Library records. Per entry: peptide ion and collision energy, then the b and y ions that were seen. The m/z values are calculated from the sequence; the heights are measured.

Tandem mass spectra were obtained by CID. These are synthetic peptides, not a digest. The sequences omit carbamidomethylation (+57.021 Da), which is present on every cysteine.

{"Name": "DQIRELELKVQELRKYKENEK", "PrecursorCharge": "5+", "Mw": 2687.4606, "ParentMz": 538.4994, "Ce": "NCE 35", "peaks": [[216.450,0.36,"y5+++"],[244.093,4.11,"b2"],[257.143,0.33,"b4++"],[260.124,0.16,"y4++"],[276.155,0.29,"y2"],[313.503,0.49,"y7+++"],[321.664,0.67,"b5++"],[324.172,0.34,"y5++"],[357.177,0.78,"b3"],[365.537,0.29,"y8+++"],[378.206,0.52,"b6++"],[390.198,0.87,"y3"],[403.231,0.56,"y9+++"],[405.703,0.56,"y6++"],[442.727,0.93,"b7++"],[446.245,0.29,"y10+++"],[451.589,0.36,"b11+++"],[469.751,0.33,"y7++"],[488.932,1.51,"y11+++"],[494.603,0.75,"b12+++"],[521.954,10.83,"y12+++"],[532.298,0.08,"b13+++"],[547.801,0.87,"y8++"],[563.317,0.54,"b9++"],[564.653,2.99,"y13+++"],[584.332,21.24,"b14+++"],[602.348,15.54,"y14+++"],[604.343,5.17,"y9++"],[612.851,100.00,"b10++"],[627.030,0.85,"b15+++"],[642.321,9.45,"b5"],[647.336,1.07,"y5"],[668.865,2.36,"y10++"],[726.071,2.22,"y17+++"],[732.894,2.68,"y11++"],[741.402,5.87,"b12++"],[755.405,2.48,"b6"],[782.428,6.40,"y12++"],[797.944,0.16,"b13++"],[805.111,0.31,"b19+++"],[810.399,0.80,"y6"],[846.476,0.80,"y13++"],[848.126,0.21,"b20+++"],[858.485,0.08,"y20+++"],[884.447,6.18,"b7"],[903.018,0.22,"y14++"],[938.494,0.26,"y7"],[967.539,0.03,"y15++"],[997.531,2.86,"b8"],[1021.573,0.01,"b16++"],[1088.602,0.01,"y17++"],[1094.595,0.01,"y8"],[1125.626,0.17,"b9"],[1207.679,0.02,"y9"],[1224.695,0.02,"b10"],[1336.722,0.02,"y10"]]}

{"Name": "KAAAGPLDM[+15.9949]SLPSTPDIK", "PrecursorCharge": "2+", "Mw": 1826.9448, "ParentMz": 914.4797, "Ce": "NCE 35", "peaks": [[260.197,5.26,"y2"],[271.176,1.44,"b3"],[342.214,5.15,"b4"],[375.224,1.87,"y3"],[399.235,4.43,"b5"],[436.221,2.67,"b9++"],[472.277,38.13,"y4"],[479.266,1.77,"y9++"],[496.288,6.88,"b6"],[536.279,0.87,"b11++"],[573.324,5.30,"y5"],[609.372,7.68,"b7"],[610.297,3.00,"y11++"],[628.321,2.44,"b13++"],[660.356,5.78,"y6"],[715.366,5.55,"y13++"],[724.399,45.65,"b8"],[727.371,1.28,"b15++"],[743.877,7.55,"y14++"],[757.409,100.00,"y7"],[779.395,3.49,"y15++"],[814.914,6.51,"y16++"],[841.427,9.63,"b17++"],[850.432,22.19,"y17++"],[870.493,27.05,"y8"],[871.434,12.81,"b9"],[957.525,9.09,"y9"],[958.466,5.87,"b10"],[1071.550,66.80,"b11"],[1104.561,32.50,"y10"],[1168.603,3.38,"b12"],[1219.588,8.58,"y11"],[1255.635,4.26,"b13"],[1332.672,2.34,"y12"],[1356.683,34.67,"b14"],[1429.724,16.88,"y13"],[1453.736,0.29,"b15"],[1486.746,14.47,"y14"],[1557.783,6.49,"y15"],[1568.762,41.63,"b16"],[1628.820,1.55,"y16"],[1681.847,5.23,"b17"],[1699.857,0.91,"y17"]]}

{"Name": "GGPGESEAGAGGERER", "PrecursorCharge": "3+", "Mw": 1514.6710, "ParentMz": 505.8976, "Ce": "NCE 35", "peaks": [[175.119,1.55,"y1"],[212.103,1.57,"b3"],[230.635,0.52,"y3++"],[269.124,4.19,"b4"],[295.156,0.91,"y4++"],[304.162,0.16,"y2"],[352.178,2.52,"y6++"],[387.696,0.91,"y7++"],[398.167,11.99,"b5"],[416.207,6.86,"y8++"],[451.726,11.43,"y9++"],[460.263,0.88,"y3"],[485.199,4.99,"b6"],[516.247,13.43,"y10++"],[559.763,100.00,"y11++"],[589.305,0.60,"y4"],[606.766,0.43,"b14++"],[614.242,4.38,"b7"],[624.284,31.65,"y12++"],[646.327,0.29,"y5"],[652.795,40.66,"y13++"],[671.287,2.05,"b15++"],[685.279,2.23,"b8"],[701.321,18.05,"y14++"],[703.348,0.21,"y6"],[742.300,0.39,"b9"],[813.337,0.38,"b10"],[870.359,0.07,"b11"],[902.444,0.02,"y9"],[927.380,0.05,"b12"],[1056.423,0.04,"b13"]]}

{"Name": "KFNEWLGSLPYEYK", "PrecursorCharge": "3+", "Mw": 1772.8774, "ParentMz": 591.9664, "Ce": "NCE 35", "peaks": [[220.113,0.02,"y3++"],[260.132,0.10,"b4++"],[276.171,0.21,"b2"],[310.176,4.50,"y2"],[350.171,21.53,"y5++"],[353.171,4.12,"b5++"],[390.214,1.31,"b3"],[406.713,3.11,"y6++"],[409.713,5.53,"b6++"],[438.224,3.00,"b7++"],[439.219,1.47,"y3"],[450.229,2.50,"y7++"],[481.740,6.03,"b8++"],[519.256,3.17,"b4"],[535.282,3.13,"y9++"],[538.282,36.01,"b9++"],[602.282,2.01,"y4"],[628.322,1.26,"y10++"],[668.340,0.73,"b11++"],[692.843,0.36,"y11++"],[699.335,100.00,"y5"],[705.336,9.52,"b5"],[732.862,3.49,"b12++"],[812.419,4.05,"y6"],[814.393,5.06,"b13++"],[818.420,9.05,"b6"],[823.398,1.30,"y13++"],[875.441,2.42,"b7"],[899.451,3.05,"y7"],[956.472,11.73,"y8"],[962.473,5.94,"b8"],[1069.556,0.59,"y9"],[1075.557,5.41,"b9"]]}

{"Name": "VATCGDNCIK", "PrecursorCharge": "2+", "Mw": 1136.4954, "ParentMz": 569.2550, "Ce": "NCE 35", "peaks": [[171.113,1.72,"b2"],[260.197,1.30,"y2"],[272.160,3.69,"b3"],[325.152,0.05,"y5++"],[420.228,2.22,"y3"],[432.191,2.39,"b4"],[433.678,7.79,"y7++"],[484.202,100.00,"y8++"],[489.213,0.95,"b5"],[519.721,12.01,"y9++"],[534.270,6.15,"y4"],[604.240,2.41,"b6"],[649.297,3.92,"y5"],[706.319,30.54,"y6"],[718.282,0.75,"b7"],[866.349,17.53,"y7"],[878.313,0.99,"b8"],[967.397,18.86,"y8"],[991.397,5.51,"b9"],[1038.434,2.36,"y9"]]}

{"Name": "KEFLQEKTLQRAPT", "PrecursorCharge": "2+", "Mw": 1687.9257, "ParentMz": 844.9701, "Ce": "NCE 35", "peaks": [[258.145,3.61,"b2"],[288.155,1.44,"y3"],[405.213,2.71,"b3"],[444.257,13.18,"y4"],[452.250,0.74,"b7++"],[518.297,8.13,"b4"],[522.296,0.60,"y9++"],[572.315,14.32,"y5"],[586.325,2.07,"y10++"],[623.346,1.89,"b10++"],[642.867,5.14,"y11++"],[646.356,7.05,"b5"],[685.399,25.59,"y6"],[701.396,29.61,"b11++"],[716.401,57.96,"y12++"],[736.915,100.00,"b12++"],[775.398,14.60,"b6"],[780.923,39.87,"y13++"],[785.441,18.55,"b13++"],[786.447,47.14,"y7"],[903.493,18.31,"b7"],[914.542,37.67,"y8"],[1004.541,5.76,"b8"],[1043.584,30.86,"y9"],[1117.625,11.15,"b9"],[1171.643,22.97,"y10"],[1245.684,13.33,"b10"],[1284.727,11.08,"y11"],[1401.785,2.97,"b11"],[1431.795,6.27,"y12"],[1472.822,5.93,"b12"],[1560.838,1.55,"y13"]]}

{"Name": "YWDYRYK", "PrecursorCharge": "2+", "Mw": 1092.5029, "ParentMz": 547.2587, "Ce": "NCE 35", "peaks": [[310.176,1.93,"y2"],[315.174,0.68,"y4++"],[350.150,20.67,"b2"],[372.687,2.22,"y5++"],[465.177,28.20,"b3"],[465.727,28.20,"y6++"],[466.277,12.21,"y3"],[474.206,0.40,"b6++"],[628.240,0.56,"b4"],[629.341,33.69,"y4"],[744.367,100.00,"y5"],[784.341,5.00,"b5"],[930.447,8.26,"y6"],[947.405,5.84,"b6"]]}

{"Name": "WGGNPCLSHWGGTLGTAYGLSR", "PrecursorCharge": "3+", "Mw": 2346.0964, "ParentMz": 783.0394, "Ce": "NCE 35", "peaks": [[244.108,0.87,"b2"],[262.151,1.36,"y2"],[298.164,0.81,"y5++"],[301.130,2.30,"b3"],[375.235,1.15,"y3"],[384.206,0.82,"y7++"],[415.172,7.95,"b4"],[432.257,8.78,"y4"],[469.259,0.69,"y9++"],[505.219,1.79,"b9++"],[512.225,1.57,"b5"],[519.783,0.64,"y10++"],[548.293,0.98,"y11++"],[595.320,21.02,"y5"],[598.259,3.71,"b10++"],[626.769,4.08,"b11++"],[655.280,5.70,"b12++"],[666.357,13.42,"y6"],[669.844,8.28,"y13++"],[672.256,2.01,"b6"],[705.804,7.25,"b13++"],[738.373,10.75,"y14++"],[762.346,20.25,"b14++"],[767.405,16.70,"y7"],[785.340,0.18,"b7"],[790.857,1.00,"b15++"],[824.426,49.93,"y8"],[838.431,5.59,"y16++"],[841.381,3.86,"b16++"],[872.372,1.12,"b8"],[876.899,7.28,"b17++"],[918.446,4.93,"y17++"],[937.510,13.76,"y9"],[958.431,26.61,"b18++"],[966.973,100.00,"y18++"],[986.942,2.69,"b19++"],[1009.431,6.52,"b9"],[1038.558,3.58,"y10"],[1043.484,3.44,"b20++"],[1081.016,23.79,"y21++"],[1087.000,1.79,"b21++"],[1095.579,5.10,"y11"],[1152.601,8.61,"y12"],[1195.510,1.12,"b10"],[1252.532,0.81,"b11"],[1309.553,0.83,"b12"],[1338.680,3.93,"y13"],[1410.601,0.56,"b13"],[1475.739,0.09,"y14"],[1523.685,0.24,"b14"],[1562.771,0.23,"y15"],[1580.706,0.15,"b15"]]}

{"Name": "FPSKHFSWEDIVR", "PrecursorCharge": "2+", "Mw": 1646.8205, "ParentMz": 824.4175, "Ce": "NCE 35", "peaks": [[245.128,1.65,"b2"],[274.187,1.33,"y2"],[332.160,4.64,"b3"],[387.271,19.60,"y3"],[409.214,0.65,"y6++"],[416.211,0.36,"b7++"],[460.255,19.12,"b4"],[502.298,12.07,"y4"],[509.251,0.56,"b8++"],[526.264,0.47,"y8++"],[573.772,0.44,"b9++"],[594.793,23.61,"y9++"],[597.314,3.93,"b5"],[631.285,8.68,"b10++"],[631.341,8.68,"y5"],[658.841,28.59,"y10++"],[687.828,2.53,"b11++"],[702.357,27.95,"y11++"],[737.362,3.29,"b12++"],[744.383,14.03,"b6"],[750.883,28.81,"y12++"],[817.420,13.64,"y6"],[831.415,1.23,"b7"],[904.452,44.63,"y7"],[1017.494,5.49,"b8"],[1051.521,69.19,"y8"],[1146.537,7.08,"b9"],[1188.580,100.00,"y9"],[1261.564,14.99,"b10"],[1316.675,7.86,"y10"],[1374.648,2.40,"b11"],[1403.707,9.67,"y11"],[1473.716,6.99,"b12"],[1500.759,0.27,"y12"]]}

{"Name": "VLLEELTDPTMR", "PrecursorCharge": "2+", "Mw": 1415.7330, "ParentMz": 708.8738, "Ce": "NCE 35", "peaks": [[213.160,4.47,"b2"],[306.159,2.43,"y2"],[326.244,6.56,"b3"],[407.207,3.12,"y3"],[417.213,1.46,"y7++"],[455.286,10.63,"b4"],[481.734,1.16,"y8++"],[504.260,100.00,"y4"],[546.255,1.66,"y9++"],[584.329,19.69,"b5"],[602.798,33.25,"y10++"],[619.287,81.45,"y5"],[659.340,5.45,"y11++"],[697.413,46.90,"b6"],[720.334,77.20,"y6"],[798.461,24.69,"b7"],[833.419,41.06,"y7"],[913.488,47.09,"b8"],[962.461,36.87,"y8"],[1010.540,2.77,"b9"],[1091.504,28.00,"y9"],[1111.588,2.43,"b10"],[1204.588,17.27,"y10"],[1242.629,4.95,"b11"],[1317.672,0.28,"y11"]]}

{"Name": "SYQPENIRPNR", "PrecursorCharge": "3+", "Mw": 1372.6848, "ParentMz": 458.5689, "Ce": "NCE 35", "peaks": [[175.119,0.43,"y1"],[251.103,14.43,"b2"],[271.662,0.39,"y4++"],[328.204,0.84,"y5++"],[379.161,7.68,"b3"],[385.225,1.41,"y6++"],[386.215,0.53,"y3"],[449.746,2.29,"y7++"],[476.214,0.10,"b4"],[494.746,0.09,"b8++"],[498.273,78.91,"y8++"],[542.316,0.06,"y4"],[562.302,100.00,"y9++"],[600.294,0.07,"b10++"],[643.834,0.56,"y10++"],[719.299,0.08,"b6"],[832.384,0.01,"b7"],[898.485,0.03,"y7"]]}

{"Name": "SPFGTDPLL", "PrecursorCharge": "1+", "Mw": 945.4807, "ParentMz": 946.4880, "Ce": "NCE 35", "peaks": [[332.160,3.68,"b3"],[342.239,9.91,"y3"],[389.182,2.30,"b4"],[457.266,4.29,"y4"],[490.230,5.22,"b5"],[558.313,0.91,"y5"],[605.257,100.00,"b6"],[615.335,5.26,"y6"],[702.309,1.26,"b7"],[762.403,15.93,"y7"],[815.393,44.87,"b8"],[859.456,3.62,"y8"]]}

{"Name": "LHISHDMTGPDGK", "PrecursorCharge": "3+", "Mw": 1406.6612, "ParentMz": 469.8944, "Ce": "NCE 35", "peaks": [[147.113,0.67,"y1"],[160.084,0.05,"y3++"],[204.134,27.93,"y2"],[208.611,0.28,"y4++"],[226.137,0.04,"b4++"],[237.121,0.24,"y5++"],[251.150,32.40,"b2"],[287.645,0.47,"y6++"],[294.666,6.35,"b5++"],[319.161,0.58,"y3"],[352.180,38.26,"b6++"],[364.234,5.91,"b3"],[410.679,0.89,"y8++"],[416.214,4.26,"y4"],[417.700,17.80,"b7++"],[451.266,1.19,"b4"],[468.224,0.07,"b8++"],[473.235,1.60,"y5"],[479.208,9.84,"y9++"],[496.735,6.54,"b9++"],[522.724,10.46,"y10++"],[545.261,1.42,"b10++"],[574.283,27.22,"y6"],[579.266,100.00,"y11++"],[588.325,3.08,"b5"],[602.774,58.11,"b11++"],[631.285,2.34,"b12++"],[647.796,9.87,"y12++"],[703.352,5.17,"b6"],[705.324,10.49,"y7"],[820.351,8.03,"y8"],[834.393,4.51,"b7"],[935.440,3.86,"b8"],[957.409,0.47,"y9"],[992.462,2.46,"b9"],[1044.442,0.64,"y10"],[1157.526,0.05,"y11"]]}